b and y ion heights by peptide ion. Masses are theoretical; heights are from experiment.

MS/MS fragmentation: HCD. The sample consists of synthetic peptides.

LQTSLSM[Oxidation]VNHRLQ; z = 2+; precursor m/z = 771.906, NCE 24
[651.34, 100] <y11²⁺>
[698.87, 93] <b12²⁺>
[1000.50, 61] <y8>
[642.33, 60] <b11²⁺>
[242.15, 55] <b2>
[667.36, 47] <y5>
[1301.66, 44] <y11>
[416.26, 35] <y3>
[553.32, 30] <y4>
[766.43, 30] <y6>
[600.81, 28] <y10²⁺>
[715.36, 27] <y12²⁺>
[1200.62, 23] <y10>
[913.47, 16] <y7>
[1127.55, 16] <b10>
[343.20, 14] <b3>
[1113.58, 13] <y9>
[260.16, 11] <y2>
[430.23, 9] <b4>
[557.30, 8] <y9²⁺>
[147.08, 7] <y1>
[543.31, 7] <b5>
[876.45, 7] <b8>
[1283.65, 7] <b11>
[500.75, 6] <y8²⁺>
[990.49, 6] <b9>
[777.38, 4] <b7>

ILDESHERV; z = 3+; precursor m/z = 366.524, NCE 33
[627.32, 100] <y5>
[871.39, 77] <y7>
[756.36, 60] <y6>
[540.29, 58] <y4>
[403.23, 57] <y3>
[270.65, 43] <y4²⁺>
[436.20, 43] <y7²⁺>
[314.16, 39] <y5²⁺>
[274.19, 29] <y2>
[378.69, 9] <y6²⁺>
[492.74, 9] <y8²⁺>
[118.09, 7] <y1>
[227.18, 3] <b2>

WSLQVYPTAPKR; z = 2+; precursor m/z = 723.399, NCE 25
[669.40, 100] <y6>
[832.47, 94] <y7>
[931.54, 43] <y8>
[586.84, 32] <y10²⁺>
[1059.59, 23] <y9>
[614.33, 22] <b5>
[515.26, 19] <b4>
[630.36, 15] <y11²⁺>
[274.12, 14] <b2>
[400.27, 14] <y3>
[777.39, 12] <b6>
[175.12, 8] <y1>
[530.30, 8] <y9²⁺>
[1172.68, 7] <y10>
[387.20, 4] <b3>
[572.35, 4] <y5>
[1259.71, 4] <y11>
[471.30, 3] <y4>
[1046.53, 3] <b9>
[416.74, 2] <y7²⁺>
[466.27, 1] <y8²⁺>

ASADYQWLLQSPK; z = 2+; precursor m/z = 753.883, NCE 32
[871.50, 100] <y7>
[331.20, 81] <y3>
[572.34, 64] <y5>
[685.42, 62] <y6>
[244.17, 48] <y2>
[999.56, 48] <y8>
[159.08, 41] <b2>
[345.14, 40] <b4>
[459.26, 32] <y4>
[1162.63, 28] <y9>
[1277.65, 24] <y10>
[508.20, 14] <b5>
[147.11, 11] <y1>
[636.26, 9] <b6>
[1348.69, 9] <y11>
[822.34, 7] <b7>
[935.43, 5] <b8>
[230.11, 4] <b3>
[500.28, 2] <y8²⁺>
[1048.51, 2] <b9>
[1435.72, 1] <y12>

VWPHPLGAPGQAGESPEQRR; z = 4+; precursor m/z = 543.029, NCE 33
[825.42, 100] <y16²⁺>
[607.80, 21] <y11²⁺>
[656.32, 19] <y12²⁺>
[720.35, 18] <y14²⁺>
[515.26, 13] <y9²⁺>
[437.88, 11] <y12³⁺>
[479.74, 10] <y8²⁺>
[286.15, 9] <b2>
[596.30, 8] <y17³⁺>
[776.89, 8] <y15²⁺>
[386.71, 7] <y6²⁺>
[858.46, 7] <b8>
[550.62, 5] <y16³⁺>
[579.29, 5] <y10²⁺>
[175.12, 4] <y1>
[230.14, 2] <y3²⁺>
[459.28, 2] <y3>
[520.27, 2] <b4>
[772.41, 2] <y6>
[893.95, 2] <y17²⁺>
[343.19, 1] <y5²⁺>
[691.84, 1] <y13²⁺>

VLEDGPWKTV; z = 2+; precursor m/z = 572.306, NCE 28
[931.45, 100] <y8>
[213.16, 66] <b2>
[802.41, 38] <y7>
[687.38, 30] <y6>
[1044.54, 29] <y9>
[219.13, 25] <y2>
[347.23, 20] <y3>
[1026.53, 14] <b9>
[630.36, 13] <y5>
[797.38, 13] <b7>
[925.48, 13] <b8>
[513.77, 9] <b9²⁺>
[118.09, 8] <y1>
[342.20, 8] <b3>
[457.23, 6] <b4>
[522.77, 6] <y9²⁺>
[463.24, 2] <b8²⁺>
[466.23, 2] <y8²⁺>
[533.31, 2] <y4>
[611.30, 1] <b6>

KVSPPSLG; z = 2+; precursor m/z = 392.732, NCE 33
[596.34, 100] <b6>
[412.26, 56] <b4>
[189.12, 43] <y2>
[315.20, 36] <b3>
[470.26, 28] <y5>
[373.21, 12] <y4>
[509.31, 11] <b5>
[228.17, 8] <b2>
[255.16, 4] <b5²⁺>
[298.67, 1] <b6²⁺>
[709.42, 1] <b7>

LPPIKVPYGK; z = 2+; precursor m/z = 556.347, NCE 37
[464.25, 100] <y4>
[499.81, 62] <y9²⁺>
[901.55, 42] <y8>
[451.28, 40] <y8²⁺>
[211.14, 25] <b2>
[204.13, 18] <y2>
[691.41, 18] <y6>
[563.32, 17] <y5>
[804.50, 9] <y7>
[367.20, 7] <y3>
[147.11, 5] <y1>
[308.20, 4] <b3>
[998.60, 2] <y9>
[402.75, 1] <y7²⁺>
[648.44, 1] <b6>

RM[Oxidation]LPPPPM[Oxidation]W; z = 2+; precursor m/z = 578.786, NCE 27
[306.17, 100] <b5²⁺>
[354.70, 93] <b6²⁺>
[417.23, 58] <b3>
[403.22, 47] <b7²⁺>
[257.64, 43] <b4²⁺>
[952.47, 38] <b8>
[476.74, 36] <b8²⁺>
[546.24, 35] <y4>
[740.34, 30] <y6>
[449.19, 26] <y3>
[514.28, 23] <b4>
[611.33, 23] <b5>
[205.10, 17] <y1>
[643.29, 17] <y5>
[708.39, 15] <b6>
[304.14, 2] <b2>
[352.13, 2] <y2>

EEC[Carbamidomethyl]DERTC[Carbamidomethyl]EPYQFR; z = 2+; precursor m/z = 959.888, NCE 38
[693.32, 100] <y10²⁺>
[710.36, 100] <y5>
[175.12, 42] <y1>
[1100.48, 33] <y8>
[1209.41, 28] <b9>
[628.80, 25] <y9²⁺>
[999.44, 19] <y7>
[322.19, 16] <y2>
[830.85, 16] <y12²⁺>
[839.40, 13] <y6>
[450.25, 10] <y3>
[895.37, 10] <y13²⁺>
[259.09, 7] <b2>
[819.29, 7] <b6>
[1080.37, 6] <b8>
[613.31, 5] <y4>
[750.83, 5] <y11²⁺>
[1469.53, 4] <b11>
[419.12, 2] <b3>
[605.21, 2] <b9²⁺>
[534.15, 1] <b4>